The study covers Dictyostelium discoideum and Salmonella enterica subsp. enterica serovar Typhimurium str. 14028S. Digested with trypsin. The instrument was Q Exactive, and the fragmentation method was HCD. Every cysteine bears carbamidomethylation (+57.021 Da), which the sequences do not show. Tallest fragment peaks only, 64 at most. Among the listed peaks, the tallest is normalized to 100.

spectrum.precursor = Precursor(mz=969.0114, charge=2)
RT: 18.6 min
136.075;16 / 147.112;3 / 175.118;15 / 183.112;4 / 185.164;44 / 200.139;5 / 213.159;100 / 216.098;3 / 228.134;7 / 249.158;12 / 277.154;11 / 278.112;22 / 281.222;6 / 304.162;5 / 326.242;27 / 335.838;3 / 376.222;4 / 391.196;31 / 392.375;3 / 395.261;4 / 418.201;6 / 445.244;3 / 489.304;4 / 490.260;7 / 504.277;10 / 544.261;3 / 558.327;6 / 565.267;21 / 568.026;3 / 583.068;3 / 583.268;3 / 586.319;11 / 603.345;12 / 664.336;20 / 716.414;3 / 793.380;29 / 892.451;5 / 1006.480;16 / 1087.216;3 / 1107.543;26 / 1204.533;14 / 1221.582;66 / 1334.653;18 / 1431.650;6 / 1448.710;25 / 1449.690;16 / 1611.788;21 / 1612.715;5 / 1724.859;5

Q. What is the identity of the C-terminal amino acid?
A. R, arginine.

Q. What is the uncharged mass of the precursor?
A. It is 1936.008 Da, since (m/z − 1.00728) × 2 gives that value.

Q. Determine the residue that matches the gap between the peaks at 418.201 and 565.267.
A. The gap is 147.066, which matches phenylalanine (F), residue mass 147.068.

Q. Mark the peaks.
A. y1 175.118; y2 304.162; y3 418.201; y4 565.267; y5 664.336; y6 793.380; y7 892.451; y8 1006.480; y9 1107.543; y10 1221.582; y11 1334.653; y12 1448.710; y13 1611.788; y14 1724.859; b2 213.159; b3 326.242; b4 489.304; b5 603.345; b5-NH3 586.319; a2 185.164; internal NI-CO 200.139; internal NT 216.098; internal NI 228.134; internal IY-CO 249.158; internal IY 277.154; internal YN 278.112; internal VIY 376.222; internal IYN 391.196; internal VIYN 490.260; internal IYNI 504.277; imm. Y 136.075

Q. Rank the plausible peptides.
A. IVIYNINTNVEVFNER
Match probability: 0.99
Other possibilities: none found

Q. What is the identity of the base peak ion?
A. What appears at m/z 213.159 is b2, namely the first 2 residues (IV), charge 1+.

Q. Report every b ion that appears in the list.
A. b2, b3, b4 and b5.

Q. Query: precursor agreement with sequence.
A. The theoretical m/z is 969.0100, which gives an error of +1.5 ppm.

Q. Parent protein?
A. NACHT domain-containing protein (DDB_G0293032, Q54CE3, Dictyostelium discoideum), residues 1378 to 1393.